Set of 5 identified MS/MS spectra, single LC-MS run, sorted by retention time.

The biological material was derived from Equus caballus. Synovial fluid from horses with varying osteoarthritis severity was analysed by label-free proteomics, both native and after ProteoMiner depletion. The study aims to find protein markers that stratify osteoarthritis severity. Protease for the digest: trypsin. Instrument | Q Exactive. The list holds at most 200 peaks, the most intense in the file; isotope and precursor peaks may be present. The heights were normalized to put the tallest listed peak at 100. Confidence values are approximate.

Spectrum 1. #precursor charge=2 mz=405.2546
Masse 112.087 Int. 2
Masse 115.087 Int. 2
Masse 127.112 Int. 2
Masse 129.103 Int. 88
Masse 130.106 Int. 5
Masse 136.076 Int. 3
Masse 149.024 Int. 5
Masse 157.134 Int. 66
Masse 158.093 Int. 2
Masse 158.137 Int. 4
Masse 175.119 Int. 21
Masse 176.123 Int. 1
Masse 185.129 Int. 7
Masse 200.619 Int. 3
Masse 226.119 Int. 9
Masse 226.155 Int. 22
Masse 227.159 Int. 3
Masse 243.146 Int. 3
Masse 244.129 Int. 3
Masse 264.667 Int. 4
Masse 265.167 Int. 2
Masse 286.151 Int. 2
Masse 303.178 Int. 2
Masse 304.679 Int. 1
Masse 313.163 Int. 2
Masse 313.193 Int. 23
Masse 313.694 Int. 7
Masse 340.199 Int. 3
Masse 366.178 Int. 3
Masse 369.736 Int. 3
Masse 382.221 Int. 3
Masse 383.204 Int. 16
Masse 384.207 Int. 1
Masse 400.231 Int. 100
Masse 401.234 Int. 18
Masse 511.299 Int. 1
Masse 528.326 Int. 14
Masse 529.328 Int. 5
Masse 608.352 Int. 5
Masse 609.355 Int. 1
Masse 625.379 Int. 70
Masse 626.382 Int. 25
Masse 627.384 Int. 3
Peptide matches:
* ALPKPQR | 98%
Peak labels: 175.119 is y1+ +R, 303.178 is y2+ +Q, 400.231 is y3+ +P, 528.326 is y4+ +K, 264.667 is y4++, 625.379 is y5+ +P, 313.193 is y5++, 369.736 is y6++ +L, 185.129 is b2+ +AL, 158.093 is y1-NH3+, 286.151 is y2-NH3+, 382.221 is y3-H2O+, 383.204 is y3-NH3+, 511.299 is y4-NH3+, 608.352 is y5-NH3+, 304.679 is y5-NH3++, 157.134 is a2+, 226.119 is PQ internal, 226.155 is PK internal, 112.087 is imm. R-NH3, 158.137 is a2+ M+1, 176.123 is y1+ M+1, 227.159 is PK internal M+1, 265.167 is y4++ M+1, 313.694 is y5++ M+1, 384.207 is y3-NH3+ M+1, 401.234 is y3+ M+1, 529.328 is y4+ M+1, 609.355 is y5-NH3+ M+1, 626.382 is y5+ M+1, 627.384 is y5+ M+2

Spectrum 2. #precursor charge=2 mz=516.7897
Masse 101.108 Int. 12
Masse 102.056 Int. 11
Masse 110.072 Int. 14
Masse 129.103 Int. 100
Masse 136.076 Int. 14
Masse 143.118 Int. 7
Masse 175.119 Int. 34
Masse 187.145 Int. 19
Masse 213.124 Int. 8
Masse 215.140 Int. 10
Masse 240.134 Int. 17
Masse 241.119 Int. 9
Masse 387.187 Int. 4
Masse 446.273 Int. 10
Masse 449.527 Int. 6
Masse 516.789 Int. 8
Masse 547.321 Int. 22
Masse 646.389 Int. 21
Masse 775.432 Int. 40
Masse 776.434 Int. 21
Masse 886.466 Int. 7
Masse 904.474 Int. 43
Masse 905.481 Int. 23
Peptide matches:
* KEEVTGTLR | 99%
Peak labels: 175.119 is y1+ +R, 446.273 is y4+ +GTL, 547.321 is y5+ +T, 646.389 is y6+ +V, 775.432 is y7+ +E, 904.474 is y8+ +E, 387.187 is b3+ +KEE, 886.466 is y8-H2O+, 240.134 is b2-H2O+, 241.119 is b2-NH3+, 101.108 is a1+, 516.789 is prec++, 187.145 is TL-CO internal, 215.140 is TL internal, 102.056 is imm. E, 776.434 is y7+ M+1, 905.481 is y8+ M+1

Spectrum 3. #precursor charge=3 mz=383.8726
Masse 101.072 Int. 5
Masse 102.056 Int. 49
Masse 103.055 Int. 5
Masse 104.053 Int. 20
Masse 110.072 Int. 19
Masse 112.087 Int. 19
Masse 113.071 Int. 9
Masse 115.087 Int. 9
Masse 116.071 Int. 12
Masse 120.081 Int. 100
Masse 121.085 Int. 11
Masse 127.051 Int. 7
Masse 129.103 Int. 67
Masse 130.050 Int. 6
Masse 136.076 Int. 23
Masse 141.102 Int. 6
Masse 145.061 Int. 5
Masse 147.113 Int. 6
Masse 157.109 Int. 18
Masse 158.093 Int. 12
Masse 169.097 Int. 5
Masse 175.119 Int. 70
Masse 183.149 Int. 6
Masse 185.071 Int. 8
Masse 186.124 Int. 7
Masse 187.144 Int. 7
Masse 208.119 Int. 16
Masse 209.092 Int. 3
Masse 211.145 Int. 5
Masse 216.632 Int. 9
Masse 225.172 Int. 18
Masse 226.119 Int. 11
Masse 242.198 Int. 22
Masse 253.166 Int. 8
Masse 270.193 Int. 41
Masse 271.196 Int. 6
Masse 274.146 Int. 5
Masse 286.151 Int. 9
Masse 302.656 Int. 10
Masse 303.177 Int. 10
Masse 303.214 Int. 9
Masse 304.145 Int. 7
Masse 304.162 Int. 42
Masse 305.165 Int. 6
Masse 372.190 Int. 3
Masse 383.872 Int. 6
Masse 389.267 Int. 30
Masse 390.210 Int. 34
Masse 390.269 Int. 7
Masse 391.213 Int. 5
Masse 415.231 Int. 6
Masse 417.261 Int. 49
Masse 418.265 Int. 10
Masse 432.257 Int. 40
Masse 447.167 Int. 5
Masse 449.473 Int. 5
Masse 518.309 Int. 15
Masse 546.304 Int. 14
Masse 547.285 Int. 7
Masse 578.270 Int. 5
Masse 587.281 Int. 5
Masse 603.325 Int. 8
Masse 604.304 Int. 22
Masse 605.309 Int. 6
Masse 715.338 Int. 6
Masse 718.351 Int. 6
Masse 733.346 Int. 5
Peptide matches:
* RLFEGDKER | 99%
Peak labels: 175.119 is y1+ +R, 304.162 is y2+ +E, 432.257 is y3+ +K, 216.632 is y3++, 547.285 is y4+ +D, 274.146 is y4++, 604.304 is y5+ +G, 302.656 is y5++, 733.346 is y6+ +E, 270.193 is b2+ +RL, 417.261 is b3+ +F, 546.304 is b4+ +E, 603.325 is b5+ +G, 718.351 is b6+ +D, 157.109 is y1-H2O+, 158.093 is y1-NH3+, 286.151 is y2-H2O+, 415.231 is y3-NH3+, 208.119 is y3-NH3++, 587.281 is y5-NH3+, 715.338 is y6-H2O+, 253.166 is b2-NH3+, 242.198 is a2+, 389.267 is a3+, 518.309 is a4+, 383.872 is prec+++, 102.056 is imm. E, 112.087 is imm. R-NH3, 120.081 is imm. F, 121.085 is imm. F M+1, 271.196 is b2+ M+1, 305.165 is y2+ M+1, 390.269 is a3+ M+1, 418.265 is b3+ M+1, 605.309 is y5+ M+1

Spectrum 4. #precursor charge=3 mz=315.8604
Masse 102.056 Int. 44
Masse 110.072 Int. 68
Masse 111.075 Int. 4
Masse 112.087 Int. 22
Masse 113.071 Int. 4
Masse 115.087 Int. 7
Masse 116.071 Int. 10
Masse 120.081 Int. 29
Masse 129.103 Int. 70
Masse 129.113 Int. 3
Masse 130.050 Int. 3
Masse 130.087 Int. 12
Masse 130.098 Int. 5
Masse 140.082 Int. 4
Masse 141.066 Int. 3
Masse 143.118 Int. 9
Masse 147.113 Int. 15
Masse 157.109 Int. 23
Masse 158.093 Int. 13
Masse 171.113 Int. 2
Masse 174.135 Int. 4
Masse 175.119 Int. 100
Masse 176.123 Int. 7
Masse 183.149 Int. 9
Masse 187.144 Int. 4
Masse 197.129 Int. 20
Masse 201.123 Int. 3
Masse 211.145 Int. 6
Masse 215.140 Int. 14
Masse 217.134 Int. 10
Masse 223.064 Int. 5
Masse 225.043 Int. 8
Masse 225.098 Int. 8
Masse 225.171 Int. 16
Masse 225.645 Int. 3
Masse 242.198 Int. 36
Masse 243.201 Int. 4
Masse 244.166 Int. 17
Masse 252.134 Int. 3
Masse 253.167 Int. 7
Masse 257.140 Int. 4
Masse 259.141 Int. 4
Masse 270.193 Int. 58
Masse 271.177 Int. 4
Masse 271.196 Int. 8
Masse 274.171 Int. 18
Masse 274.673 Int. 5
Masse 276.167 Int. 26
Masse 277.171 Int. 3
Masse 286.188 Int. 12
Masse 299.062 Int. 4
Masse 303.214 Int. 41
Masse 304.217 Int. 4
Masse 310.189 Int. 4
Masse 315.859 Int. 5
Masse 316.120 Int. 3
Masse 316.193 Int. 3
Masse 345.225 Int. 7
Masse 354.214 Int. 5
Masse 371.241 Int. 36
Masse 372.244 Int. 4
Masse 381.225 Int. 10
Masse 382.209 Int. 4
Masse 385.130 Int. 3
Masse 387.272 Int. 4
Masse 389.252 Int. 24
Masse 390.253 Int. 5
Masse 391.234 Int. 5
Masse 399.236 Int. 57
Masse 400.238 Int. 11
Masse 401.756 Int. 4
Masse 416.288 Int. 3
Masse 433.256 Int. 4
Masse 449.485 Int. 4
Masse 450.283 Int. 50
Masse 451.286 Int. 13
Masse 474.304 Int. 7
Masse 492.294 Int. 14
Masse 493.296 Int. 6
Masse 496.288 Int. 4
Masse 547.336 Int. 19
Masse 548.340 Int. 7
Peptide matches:
* RLEPFKR | 99%
Peak labels: 175.119 is y1+ +R, 303.214 is y2+ +K, 450.283 is y3+ +F, 225.645 is y3++, 547.336 is y4+ +P, 274.171 is y4++, 270.193 is b2+ +RL, 399.236 is b3+ +E, 496.288 is b4+ +P, 157.109 is y1-H2O+, 158.093 is y1-NH3+, 286.188 is y2-NH3+, 433.256 is y3-NH3+, 217.134 is y3-NH3++, 253.167 is b2-NH3+, 381.225 is b3-H2O+, 382.209 is b3-NH3+, 129.113 is a1+, 242.198 is a2+, 371.241 is a3+, 315.859 is prec+++, 102.056 is imm. E, 112.087 is imm. R-NH3, 120.081 is imm. F, 176.123 is y1+ M+1, 243.201 is a2+ M+1, 271.196 is b2+ M+1, 274.673 is y4++ M+1, 304.217 is y2+ M+1, 316.193 is prec+++ M+1, 372.244 is a3+ M+1, 400.238 is b3+ M+1, 451.286 is y3+ M+1, 548.340 is y4+ M+1

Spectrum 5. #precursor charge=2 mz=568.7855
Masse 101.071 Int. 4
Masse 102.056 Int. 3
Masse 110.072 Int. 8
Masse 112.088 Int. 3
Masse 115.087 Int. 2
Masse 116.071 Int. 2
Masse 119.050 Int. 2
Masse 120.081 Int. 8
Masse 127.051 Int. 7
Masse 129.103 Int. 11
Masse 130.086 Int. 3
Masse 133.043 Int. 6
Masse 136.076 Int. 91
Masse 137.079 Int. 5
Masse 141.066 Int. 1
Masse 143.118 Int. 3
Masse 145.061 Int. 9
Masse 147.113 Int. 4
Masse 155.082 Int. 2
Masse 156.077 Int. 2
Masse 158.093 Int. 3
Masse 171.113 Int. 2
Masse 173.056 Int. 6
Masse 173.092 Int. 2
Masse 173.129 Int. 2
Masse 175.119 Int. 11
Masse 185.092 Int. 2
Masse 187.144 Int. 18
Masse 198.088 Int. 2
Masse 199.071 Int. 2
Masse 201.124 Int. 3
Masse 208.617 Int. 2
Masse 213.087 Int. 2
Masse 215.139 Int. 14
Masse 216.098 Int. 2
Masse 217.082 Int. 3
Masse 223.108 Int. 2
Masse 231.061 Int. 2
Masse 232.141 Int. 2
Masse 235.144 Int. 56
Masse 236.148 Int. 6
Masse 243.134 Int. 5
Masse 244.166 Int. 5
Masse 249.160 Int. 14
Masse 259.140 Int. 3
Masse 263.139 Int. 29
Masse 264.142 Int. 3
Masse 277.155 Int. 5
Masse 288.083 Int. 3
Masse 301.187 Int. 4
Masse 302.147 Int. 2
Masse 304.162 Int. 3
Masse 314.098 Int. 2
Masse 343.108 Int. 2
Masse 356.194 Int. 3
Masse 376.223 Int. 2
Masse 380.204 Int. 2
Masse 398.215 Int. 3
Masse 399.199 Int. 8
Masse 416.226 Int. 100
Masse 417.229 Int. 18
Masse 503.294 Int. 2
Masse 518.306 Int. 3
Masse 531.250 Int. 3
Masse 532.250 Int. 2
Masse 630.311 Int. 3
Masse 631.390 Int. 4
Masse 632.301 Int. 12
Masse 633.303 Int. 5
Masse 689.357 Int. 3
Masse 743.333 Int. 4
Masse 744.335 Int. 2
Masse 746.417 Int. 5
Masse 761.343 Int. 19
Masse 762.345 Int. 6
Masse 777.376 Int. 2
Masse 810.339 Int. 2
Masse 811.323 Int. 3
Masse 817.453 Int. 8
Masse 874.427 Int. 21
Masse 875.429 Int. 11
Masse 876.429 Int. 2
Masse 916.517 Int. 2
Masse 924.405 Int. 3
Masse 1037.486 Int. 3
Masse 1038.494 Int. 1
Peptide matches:
* VYLETDPSGR | 99%
Peak labels: 175.119 is y1+ +R, 232.141 is y2+ +G, 416.226 is y4+ +PS, 531.250 is y5+ +D, 632.301 is y6+ +T, 761.343 is y7+ +E, 874.427 is y8+ +L, 1037.486 is y9+ +Y, 263.139 is b2+ +VY, 376.223 is b3+ +L, 158.093 is y1-NH3+, 302.147 is y3-NH3+, 398.215 is y4-H2O+, 399.199 is y4-NH3+, 743.333 is y7-H2O+, 235.144 is a2+, 127.051 is SG-H2O internal, 145.061 is SG internal, 185.092 is PS internal, 199.071 is TD-H2O internal, 213.087 is DP internal, 215.139 is LE-CO internal, 217.082 is TD internal, 243.134 is LE internal, 249.160 is YL-CO internal, 277.155 is YL internal, 102.056 is imm. E, 112.088 is imm. R-NH3, 136.076 is imm. Y, 137.079 is imm. Y M+1, 236.148 is a2+ M+1, 264.142 is b2+ M+1, 417.229 is y4+ M+1, 532.250 is y5+ M+1, 633.303 is y6+ M+1, 744.335 is y7-H2O+ M+1, 762.345 is y7+ M+1, 875.429 is y8+ M+1, 876.429 is y8+ M+2, 1038.494 is y9+ M+1